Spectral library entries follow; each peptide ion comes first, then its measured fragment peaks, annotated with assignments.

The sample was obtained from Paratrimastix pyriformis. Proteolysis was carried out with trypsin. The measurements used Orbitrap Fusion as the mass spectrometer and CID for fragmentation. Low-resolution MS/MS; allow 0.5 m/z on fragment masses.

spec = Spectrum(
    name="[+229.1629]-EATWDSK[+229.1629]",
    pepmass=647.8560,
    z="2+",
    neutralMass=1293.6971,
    productMz=[230.23, 331.31, 359.27, 376.29, 402.28, 430.30, 463.30, 464.13, 487.29, 503.38, 513.20, 531.30, 546.23, 578.32, 615.93, 616.91, 625.78, 631.24, 632.48, 635.24, 636.55, 638.84, 689.23, 717.39, 764.37, 832.41, 833.60, 865.51, 919.53, 936.78, 1065.68, 1119.44, 1122.73, 1135.98, 1136.69, 1137.65, 1138.55, 1139.66, 1140.64, 1141.44],
    intensity=[138, 67, 171, 60, 22, 107, 999, 66, 32, 23, 20, 137, 25, 120, 80, 31, 95, 24, 27, 25, 27, 318, 29, 62, 141, 880, 56, 150, 47, 254, 96, 41, 25, 25, 222, 171, 65, 139, 158, 27],
    assignment=["", "a1", "b1", "y1", "a2", "b2", "y2", "y2 iso1", "", "a3", "b3-H2O", "b3", "", "y3", "", "", "", "", "", "", "", "prec-H2O²⁺", "", "b4", "y4", "b5", "b5 iso1", "y5", "", "", "", "", "", "", "", "", "", "", "", ""]
)
Confidence in the match: 0.99